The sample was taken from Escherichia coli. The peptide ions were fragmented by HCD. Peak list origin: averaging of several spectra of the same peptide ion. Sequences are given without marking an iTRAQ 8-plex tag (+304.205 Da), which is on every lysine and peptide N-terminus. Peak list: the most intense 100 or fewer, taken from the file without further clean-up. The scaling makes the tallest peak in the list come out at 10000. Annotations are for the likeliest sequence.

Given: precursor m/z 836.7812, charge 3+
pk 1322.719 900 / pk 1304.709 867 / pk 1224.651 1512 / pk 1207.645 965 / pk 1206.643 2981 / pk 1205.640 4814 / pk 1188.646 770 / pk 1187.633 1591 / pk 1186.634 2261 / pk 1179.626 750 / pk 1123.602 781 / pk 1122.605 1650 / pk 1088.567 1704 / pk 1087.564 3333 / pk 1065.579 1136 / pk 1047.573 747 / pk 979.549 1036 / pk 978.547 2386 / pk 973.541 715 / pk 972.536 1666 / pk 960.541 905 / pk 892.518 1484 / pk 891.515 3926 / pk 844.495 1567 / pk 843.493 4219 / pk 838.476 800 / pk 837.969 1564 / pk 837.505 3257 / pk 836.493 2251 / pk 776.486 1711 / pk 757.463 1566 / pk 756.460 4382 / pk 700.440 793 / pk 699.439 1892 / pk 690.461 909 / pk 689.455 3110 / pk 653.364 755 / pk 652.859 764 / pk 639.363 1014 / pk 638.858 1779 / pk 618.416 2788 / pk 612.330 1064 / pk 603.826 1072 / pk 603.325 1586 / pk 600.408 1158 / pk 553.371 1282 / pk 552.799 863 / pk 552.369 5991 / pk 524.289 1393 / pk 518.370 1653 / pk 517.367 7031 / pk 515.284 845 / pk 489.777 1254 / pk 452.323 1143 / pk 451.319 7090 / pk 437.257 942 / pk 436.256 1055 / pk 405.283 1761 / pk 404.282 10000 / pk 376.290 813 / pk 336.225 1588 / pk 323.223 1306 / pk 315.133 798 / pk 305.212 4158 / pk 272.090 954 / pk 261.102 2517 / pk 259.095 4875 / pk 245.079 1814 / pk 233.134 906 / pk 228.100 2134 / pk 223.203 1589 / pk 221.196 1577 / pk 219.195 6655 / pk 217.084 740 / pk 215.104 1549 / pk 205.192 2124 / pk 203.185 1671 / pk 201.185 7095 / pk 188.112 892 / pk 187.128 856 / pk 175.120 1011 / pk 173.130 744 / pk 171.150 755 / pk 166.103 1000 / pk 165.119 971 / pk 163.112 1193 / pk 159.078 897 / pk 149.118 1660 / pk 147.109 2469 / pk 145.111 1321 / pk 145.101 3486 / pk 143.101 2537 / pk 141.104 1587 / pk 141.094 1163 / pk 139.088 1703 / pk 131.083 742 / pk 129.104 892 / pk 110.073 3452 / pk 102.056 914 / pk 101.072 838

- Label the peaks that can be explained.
  m/z 451.319: y1
m/z 552.369: y2
m/z 699.439: y3
m/z 756.460: y4
m/z 843.493: y5
m/z 972.536: y6
m/z 1087.564: y7
m/z 1186.634: y8
m/z 404.282: b1
m/z 517.367: b2
m/z 618.416: b3
m/z 689.455: b4
m/z 776.486: b5
m/z 891.515: b6
m/z 978.547: b7
m/z 1065.579: b8
m/z 1122.605: b9
m/z 1322.719: b11
m/z 600.408: b3-18
m/z 960.541: b7-18
m/z 1047.573: b8-18
m/z 1205.640: b10-18
m/z 1304.709: b11-18
m/z 376.290: a1
m/z 131.083: int(AS-28)
m/z 159.078: int(AS)
m/z 215.104: int(VD)
m/z 217.084: int(ES)
m/z 245.079: int(DE)
m/z 102.056: imm(E)
m/z 305.212: tag ion
m/z 405.283: b1 M+1
m/z 452.323: y1 M+1
m/z 518.370: b2 M+1
m/z 553.371: y2 M+1
m/z 690.461: b4 M+1
m/z 700.440: y3 M+1
m/z 757.463: y4 M+1
m/z 844.495: y5 M+1
m/z 892.518: b6 M+1
m/z 973.541: y6 M+1
m/z 979.549: b7 M+1
m/z 1088.567: y7 M+1
m/z 1123.602: b9 M+1
m/z 1187.633: y8 M+1
m/z 1188.646: y8 M+2
m/z 1206.643: b10-18 M+1
m/z 1207.645: b10-18 M+2

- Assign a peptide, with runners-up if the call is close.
  VITASDSSGTVVDESGFTK
ID confidence: very strong, 99%
Close rivals: n/a

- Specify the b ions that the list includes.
  b1, b2, b3, b4, b5, b6, b7, b8, b9 and b11.